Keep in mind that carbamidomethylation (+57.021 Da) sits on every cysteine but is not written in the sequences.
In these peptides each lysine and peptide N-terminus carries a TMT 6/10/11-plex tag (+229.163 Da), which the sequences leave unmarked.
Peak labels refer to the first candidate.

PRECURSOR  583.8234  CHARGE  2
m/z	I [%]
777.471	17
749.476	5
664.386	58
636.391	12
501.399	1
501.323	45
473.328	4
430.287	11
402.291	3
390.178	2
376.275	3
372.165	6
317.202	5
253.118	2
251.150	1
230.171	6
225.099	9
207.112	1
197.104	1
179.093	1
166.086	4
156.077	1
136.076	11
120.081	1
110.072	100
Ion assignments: 166.086 (y1), 253.118 (y2), 390.178 (y3), 317.202 (b1), 430.287 (b2), 501.323 (b3), 664.386 (b4), 777.471 (b5), 372.165 (y3-18), 402.291 (a2), 473.328 (a3), 636.391 (a4), 749.476 (a5), 197.104 (internal-HS-28), 225.099 (internal-HS), 251.150 (internal-IH), 110.072 (immonium H), 120.081 (immonium F), 136.076 (immonium Y), 230.171 (whole tag)
Best match: SLAYIHSF
Match probability: 0.99
Precursor error: -1.0 ppm
Share of listed intensity explained: 98%
Cleavages seen: 7 of 7
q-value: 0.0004
From protein: Glycogen synthase kinase-3 beta (GSK3B, P49841)
Residues: 168-175
Specificity: one end was not made by the enzyme

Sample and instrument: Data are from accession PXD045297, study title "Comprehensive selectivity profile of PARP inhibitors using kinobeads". The analysed material came from Homo sapiens. Recorded for this sample: material: lysate mix of HEK293, K-562, HepG2 cells and placenta; method: kinobeads pull-down, TMT labelled. Peptides were generated by digestion with trypsin.